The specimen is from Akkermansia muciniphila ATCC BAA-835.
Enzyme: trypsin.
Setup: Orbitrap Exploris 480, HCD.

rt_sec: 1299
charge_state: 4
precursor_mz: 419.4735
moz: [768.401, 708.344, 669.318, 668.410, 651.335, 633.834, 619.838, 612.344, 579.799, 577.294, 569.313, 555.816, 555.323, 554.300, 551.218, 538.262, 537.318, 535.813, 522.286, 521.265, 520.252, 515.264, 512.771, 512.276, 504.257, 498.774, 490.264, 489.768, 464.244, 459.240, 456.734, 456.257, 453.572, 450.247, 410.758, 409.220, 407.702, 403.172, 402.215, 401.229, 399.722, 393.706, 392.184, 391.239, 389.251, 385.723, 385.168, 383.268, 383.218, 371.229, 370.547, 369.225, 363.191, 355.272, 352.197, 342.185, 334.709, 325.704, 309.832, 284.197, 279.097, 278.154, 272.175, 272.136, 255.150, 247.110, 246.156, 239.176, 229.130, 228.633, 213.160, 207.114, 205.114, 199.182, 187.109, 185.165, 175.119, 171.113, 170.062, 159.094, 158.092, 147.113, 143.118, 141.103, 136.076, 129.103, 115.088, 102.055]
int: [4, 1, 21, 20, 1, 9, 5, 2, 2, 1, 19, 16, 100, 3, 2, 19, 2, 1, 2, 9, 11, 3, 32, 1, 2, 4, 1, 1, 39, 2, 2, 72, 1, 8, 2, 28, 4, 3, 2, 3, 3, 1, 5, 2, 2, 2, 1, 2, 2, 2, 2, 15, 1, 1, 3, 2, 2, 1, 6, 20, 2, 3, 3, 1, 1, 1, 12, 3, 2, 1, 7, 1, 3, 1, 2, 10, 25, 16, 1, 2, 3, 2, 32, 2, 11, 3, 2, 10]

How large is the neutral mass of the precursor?
1673.865 Da, where the mass equals 4 times (m/z − 1.00728).

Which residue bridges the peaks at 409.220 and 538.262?
The gap amounts to 129.042; the matching residue is glutamate (E) at residue mass 129.043.

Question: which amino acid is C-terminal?
Arginine, R.

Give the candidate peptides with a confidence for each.
LWGRREEPLEYAR (prob. 99%)

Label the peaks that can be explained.
175.119 y1, 246.156 y2, 409.220 y3, 205.114 y3^2+, 538.262 y4, 459.240 y11^3+, 521.265 y12^3+, 399.722 b6^2+, 464.244 b7^2+, 309.832 b7^3+, 512.771 b8^2+, 342.185 b8^3+, 569.313 b9^2+, 633.834 b10^2+, 158.092 y1-NH3, 229.130 y2-NH3, 520.252 y4-H2O, 504.257 b8-NH3^2+, 272.175 a2, 102.055 immonium E, 136.076 immonium Y, 159.094 immonium W
Probable second peptide in the scan: GLIVSPPR, charge 2, m/z 419.76; its peaks: 171.113 b2, 284.197 b3, 369.225 y3, 383.268 b4, 456.257 y4, 555.323 y5, 668.410 y6